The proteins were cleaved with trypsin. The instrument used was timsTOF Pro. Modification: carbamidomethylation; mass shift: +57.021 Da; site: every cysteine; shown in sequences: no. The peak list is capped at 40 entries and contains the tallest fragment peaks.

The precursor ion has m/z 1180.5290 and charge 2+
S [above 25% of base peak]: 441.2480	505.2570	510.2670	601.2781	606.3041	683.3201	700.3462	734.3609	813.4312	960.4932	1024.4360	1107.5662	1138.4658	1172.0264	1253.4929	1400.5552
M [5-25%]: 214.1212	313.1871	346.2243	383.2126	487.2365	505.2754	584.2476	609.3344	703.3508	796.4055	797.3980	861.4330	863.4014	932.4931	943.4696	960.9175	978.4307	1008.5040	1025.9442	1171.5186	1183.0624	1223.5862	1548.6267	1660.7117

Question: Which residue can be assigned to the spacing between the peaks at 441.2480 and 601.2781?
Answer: The gap is 160.0301, which matches cysteine (C) with carbamidomethylation, residue mass 160.0306.

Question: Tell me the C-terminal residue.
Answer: Arginine, symbol R.

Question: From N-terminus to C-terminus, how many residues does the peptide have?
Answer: Residue count: 19.

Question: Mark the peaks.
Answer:
505.26	y4
606.30	y5 +T
734.36	y6 +Q
863.40	y7 +E
978.43	y8 +D
1138.47	y9 +C
1253.49	y10 +D
1400.56	y11 +F
1660.71	y13 +LF
1024.44	y16(2+) +QCV
214.12	b2 +VN
313.19	b3 +V
441.25	b4 +Q
601.28	b5 +C
700.35	b6 +V
813.43	b7 +L
960.49	b8 +F
1107.57	b9 +F
584.25	b5-NH3
683.32	b6-NH3
796.41	b7-NH3
943.47	b8-NH3
1171.52	precursor-H2O(2+)
1172.03	precursor-NH3(2+)
487.24	int VQCV

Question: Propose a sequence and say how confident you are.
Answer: VNVQCVLFFDCDEQTCVAR
Probability: 99%

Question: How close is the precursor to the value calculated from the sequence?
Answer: From the calculated m/z, 1180.5270, an error of +1.7 ppm follows.

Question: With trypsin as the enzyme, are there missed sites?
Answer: It has none.

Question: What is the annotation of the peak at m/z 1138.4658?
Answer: The peak at m/z 1138.4658 belongs to y9, i.e. the last 9 residues (CDEQTCVAR), charge 1+.